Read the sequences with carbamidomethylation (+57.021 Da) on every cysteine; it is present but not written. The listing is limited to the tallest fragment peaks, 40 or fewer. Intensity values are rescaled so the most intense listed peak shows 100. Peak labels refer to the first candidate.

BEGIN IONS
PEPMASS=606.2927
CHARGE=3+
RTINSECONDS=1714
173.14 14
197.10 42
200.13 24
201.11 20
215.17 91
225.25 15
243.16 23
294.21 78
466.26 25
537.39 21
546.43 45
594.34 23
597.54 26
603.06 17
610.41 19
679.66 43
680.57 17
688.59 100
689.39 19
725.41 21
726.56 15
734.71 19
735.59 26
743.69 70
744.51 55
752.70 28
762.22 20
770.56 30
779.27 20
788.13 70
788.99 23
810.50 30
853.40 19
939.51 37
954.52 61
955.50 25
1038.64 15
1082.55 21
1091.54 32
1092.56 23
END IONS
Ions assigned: 294.21 = y(2), 466.26 = y(4), 594.34 = y(5), 725.41 = y(6), 853.40 = y(7), 954.52 = y(8), 1091.54 = y(9), 546.43 = y(9)(2+), 603.06 = y(10)(2+), 688.59 = y(12)(2+), 752.70 = y(13)(2+), 788.13 = y(14)(2+), 243.16 = b(2), 762.22 = b(14)(2+), 537.39 = y(9)-18(2+), 225.25 = b(2)-18, 215.17 = a(2), 955.50 = y(8) iso1
Top candidate: ELAQGNLHTQMQGDFK, 99%
Molecular formula: C77H121N23O26S; Precursor mass error: -0.6 ppm; Explained intensity: 54%; Cleavages seen: 11 of 15; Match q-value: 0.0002; Measured neutral mass: 1815.856 Da

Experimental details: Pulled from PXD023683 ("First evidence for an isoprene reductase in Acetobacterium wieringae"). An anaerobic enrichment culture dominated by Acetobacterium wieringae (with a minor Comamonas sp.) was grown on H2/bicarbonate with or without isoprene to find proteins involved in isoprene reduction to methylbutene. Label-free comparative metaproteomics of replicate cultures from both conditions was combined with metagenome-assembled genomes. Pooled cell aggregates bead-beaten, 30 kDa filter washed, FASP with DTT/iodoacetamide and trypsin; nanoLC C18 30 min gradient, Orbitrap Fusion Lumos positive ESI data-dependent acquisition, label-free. Conditions of this sample: organism: enrichment culture (Acetobacterium wieringae and Comamonas sp.); material: cells; medium: H2/bicarbonate minimal medium; treatment: isoprene; time: 10 days. Peptides were produced with trypsin as the protease. Mass spectrometer Orbitrap Fusion Lumos, fragmentation HCD. Fragments were measured at unit resolution, so match them within 0.5 m/z.